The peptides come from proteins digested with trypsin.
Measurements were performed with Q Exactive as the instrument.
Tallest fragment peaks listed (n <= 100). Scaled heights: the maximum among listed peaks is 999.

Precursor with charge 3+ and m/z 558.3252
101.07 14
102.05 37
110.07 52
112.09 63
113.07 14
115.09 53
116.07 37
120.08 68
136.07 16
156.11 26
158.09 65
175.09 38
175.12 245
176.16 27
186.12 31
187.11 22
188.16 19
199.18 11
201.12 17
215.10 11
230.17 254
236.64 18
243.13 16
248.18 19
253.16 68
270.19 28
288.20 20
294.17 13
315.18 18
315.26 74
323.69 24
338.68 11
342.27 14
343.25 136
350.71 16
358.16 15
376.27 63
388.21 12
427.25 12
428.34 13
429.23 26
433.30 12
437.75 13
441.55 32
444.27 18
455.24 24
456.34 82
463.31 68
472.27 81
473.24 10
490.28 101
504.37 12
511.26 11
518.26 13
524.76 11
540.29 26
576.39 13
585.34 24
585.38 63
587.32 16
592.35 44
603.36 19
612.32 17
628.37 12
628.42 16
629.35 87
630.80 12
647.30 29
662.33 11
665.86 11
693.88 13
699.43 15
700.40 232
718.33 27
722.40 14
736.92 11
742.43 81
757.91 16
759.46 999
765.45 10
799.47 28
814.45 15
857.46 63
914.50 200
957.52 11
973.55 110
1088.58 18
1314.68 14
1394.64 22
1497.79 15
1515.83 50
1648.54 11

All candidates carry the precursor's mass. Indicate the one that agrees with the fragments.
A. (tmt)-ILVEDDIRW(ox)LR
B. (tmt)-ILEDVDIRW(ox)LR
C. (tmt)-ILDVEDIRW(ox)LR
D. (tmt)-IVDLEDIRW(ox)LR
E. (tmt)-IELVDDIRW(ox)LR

Choice B, (tmt)-ILEDVDIRW(ox)LR. Matched b and y ions per candidate: 12 for A, 16 for B, 12 for C, 11 for D and 13 for E.

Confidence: probable
Fragment annotation:
imm. E 102.05
imm. R-NH3 112.09
y1-NH3 158.09
y1 175.12
internal DV-CO 187.11
internal DV 215.10
intact tag 230.17
internal LE 243.13
y2-H2O 270.19
y2 288.20
y4-NH3++ 315.18
a1 315.26
y4++ 323.69
b1 343.25
internal LED 358.16
a2 428.34
y6-NH3++ 429.23
y6++ 437.75
b2 456.34
y3-H2O 472.27
y3-NH3 473.24
y3 490.28
b3 585.38
b8++ 592.35
y4-H2O 628.37
y4-NH3 629.35
y10++ 665.86
b4 700.40
y5-NH3 742.43
y5 759.46
b5 799.47
y6-NH3 857.46
b6 914.50
y7 973.55
y8 1088.58